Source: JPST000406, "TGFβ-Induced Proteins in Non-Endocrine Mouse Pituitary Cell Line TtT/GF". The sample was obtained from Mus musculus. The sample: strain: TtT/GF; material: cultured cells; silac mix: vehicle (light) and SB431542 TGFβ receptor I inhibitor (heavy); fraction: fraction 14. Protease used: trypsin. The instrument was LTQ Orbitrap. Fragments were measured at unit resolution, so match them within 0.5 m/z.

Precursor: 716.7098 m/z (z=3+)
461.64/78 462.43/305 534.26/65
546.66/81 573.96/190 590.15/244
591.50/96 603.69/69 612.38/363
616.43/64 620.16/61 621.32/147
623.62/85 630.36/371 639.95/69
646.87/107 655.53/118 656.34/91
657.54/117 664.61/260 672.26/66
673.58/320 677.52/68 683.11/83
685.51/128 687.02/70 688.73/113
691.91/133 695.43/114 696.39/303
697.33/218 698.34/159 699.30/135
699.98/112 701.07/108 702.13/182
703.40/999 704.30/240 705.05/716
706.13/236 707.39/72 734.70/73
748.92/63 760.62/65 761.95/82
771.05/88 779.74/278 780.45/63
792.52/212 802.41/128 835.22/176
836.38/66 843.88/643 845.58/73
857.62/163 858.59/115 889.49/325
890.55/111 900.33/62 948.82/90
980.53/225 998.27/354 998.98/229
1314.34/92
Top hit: STSSAMGGSHQDLSVIQPIVK[+6.0201] (very strong)
PTMs: a heavy SILAC label on K21
Monoisotopic mass: 2147.0988 Da
Precursor mass error: +4.1 ppm
Share of listed intensity explained: 48%
Backbone bonds with an ion: 12 of 20
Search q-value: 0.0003
From protein: Rab-3A-interacting protein (Rab3ip, Q68EF0)
Position in protein: 240-260
Species: Mus musculus
Observed mass: 2147.108 Da
Ions assigned:
703.40 y6
843.88 b17++
630.36 b13++
998.27 b20++
889.49 y8
673.58 b14++
462.43 y4
779.74 b16++
590.15 y5 or y17-H2O+++
704.30 y6 isotope
980.53 y19++
792.52 y15++
573.96 b12++
621.32 b13-H2O++
691.91 y12++
802.41 y7
890.55 y8 isotope
948.82 b19++
623.62 y11++
461.64 y12+++